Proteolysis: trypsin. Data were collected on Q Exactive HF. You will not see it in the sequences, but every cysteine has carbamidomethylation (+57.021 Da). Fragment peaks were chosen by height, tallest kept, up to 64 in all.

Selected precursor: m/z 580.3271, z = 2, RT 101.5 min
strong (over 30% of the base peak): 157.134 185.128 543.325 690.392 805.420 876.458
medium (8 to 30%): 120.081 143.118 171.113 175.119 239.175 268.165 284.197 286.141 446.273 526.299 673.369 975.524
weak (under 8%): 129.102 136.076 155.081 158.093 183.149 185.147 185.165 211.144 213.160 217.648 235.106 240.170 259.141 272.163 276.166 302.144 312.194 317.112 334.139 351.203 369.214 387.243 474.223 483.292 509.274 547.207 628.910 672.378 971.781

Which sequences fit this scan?
ALVADFPGLTR, secure, 99%

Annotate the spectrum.
120.081 imm. F; 143.118 internal-VA-CO; 155.081 internal-PG; 157.134 a2; 158.093 y1-NH3; 171.113 internal-VA; 175.119 y1; 185.128 b2; 185.165 internal-LV-CO; 213.160 internal-LV; 259.141 y2-NH3; 268.165 internal-PGL; 272.163 y5(2+); 276.166 y2; 284.197 b3; 286.141 internal-VAD; 334.139 internal-ADF; 369.214 internal-PGLT; 446.273 y4; 526.299 y5-NH3; 543.325 y5; 672.378 y6-H2O; 673.369 y6-NH3; 690.392 y6; 805.420 y7; 876.458 y8; 975.524 y9

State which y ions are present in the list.
y1, y2, y4, y5, y6, y7, y8 and y9.